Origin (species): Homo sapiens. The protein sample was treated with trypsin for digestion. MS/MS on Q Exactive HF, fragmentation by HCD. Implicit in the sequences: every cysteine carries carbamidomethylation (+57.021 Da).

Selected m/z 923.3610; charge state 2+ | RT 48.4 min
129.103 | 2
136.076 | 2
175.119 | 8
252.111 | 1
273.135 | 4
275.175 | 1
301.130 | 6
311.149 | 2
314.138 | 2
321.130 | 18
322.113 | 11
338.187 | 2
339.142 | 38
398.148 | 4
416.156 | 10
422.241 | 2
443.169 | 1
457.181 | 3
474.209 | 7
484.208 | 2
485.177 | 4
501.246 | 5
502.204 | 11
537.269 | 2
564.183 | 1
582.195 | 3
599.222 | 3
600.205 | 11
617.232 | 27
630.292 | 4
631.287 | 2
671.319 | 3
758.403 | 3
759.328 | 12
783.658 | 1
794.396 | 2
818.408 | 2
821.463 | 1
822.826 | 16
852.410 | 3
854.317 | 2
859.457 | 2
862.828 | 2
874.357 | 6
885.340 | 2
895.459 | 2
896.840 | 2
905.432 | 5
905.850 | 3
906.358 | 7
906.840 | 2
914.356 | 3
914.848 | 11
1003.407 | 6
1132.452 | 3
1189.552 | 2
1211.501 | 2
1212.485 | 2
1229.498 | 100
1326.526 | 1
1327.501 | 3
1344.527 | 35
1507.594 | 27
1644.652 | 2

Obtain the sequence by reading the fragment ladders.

Precursor neutral mass is 1844.707 Da (m/z 923.3610, charge state 2+).

Stepping through the y ions from the C-terminus, beginning from water plus a proton (19.018):
y1 175.119: +156.101 = R
y2 338.187: +163.068 = Y
y3 501.246: +163.059 = Y
y4 630.292: +129.046 = E
y5 759.328: +129.036 = E
y6 874.357: +115.029 = D
y7 1003.407: +129.050 = E
y8 1132.452: +129.045 = E
y9 1229.498: +97.046 = P
y10 1344.527: +115.029 = D
y11 1507.594: +163.067 = Y
y12 1644.652: +137.058 = H
Taking the last y ion from MH+ leaves 201.06 = a mass that would fit N + S

b ions read from the N-terminal end; the starting point is a proton (1.007):
b 339.142: +338.135 = residues left unassigned
b 502.204: +163.062 = Y
b 617.232: +115.028 = D

These singly charged ions give only part of the sequence: [201.06 Da]HYDPEEDEEYYR.

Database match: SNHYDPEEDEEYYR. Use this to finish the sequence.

SN weighs 201.075, for the gap of 201.06.
Its calculated mass is 1844.713 Da, and the precursor gives 1844.707.

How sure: very strong
Labelled peaks: 175.119 is y1 +R; 338.187 is y2 +Y; 501.246 is y3 +Y; 630.292 is y4 +E; 759.328 is y5 +E; 874.357 is y6 +D; 1003.407 is y7 +E; 1132.452 is y8 +E; 1229.498 is y9 +P; 1344.527 is y10 +D; 1507.594 is y11 +Y; 1644.652 is y12 +H; 822.826 is y12 2+; 339.142 is b3 +SNH; 502.204 is b4 +Y; 617.232 is b5 +D; 1211.501 is y9-H2O; 1212.485 is y9-NH3; 1326.526 is y10-H2O; 1327.501 is y10-NH3; 321.130 is b3-H2O; 322.113 is b3-NH3; 485.177 is b4-NH3; 599.222 is b5-H2O; 600.205 is b5-NH3; 311.149 is a3; 474.209 is a4; 914.356 is prec-H2O 2+; 914.848 is prec-NH3 2+; 252.111 is internal NH; 273.135 is internal HY-CO; 301.130 is internal HY; 416.156 is internal HYD; 136.076 is immonium Y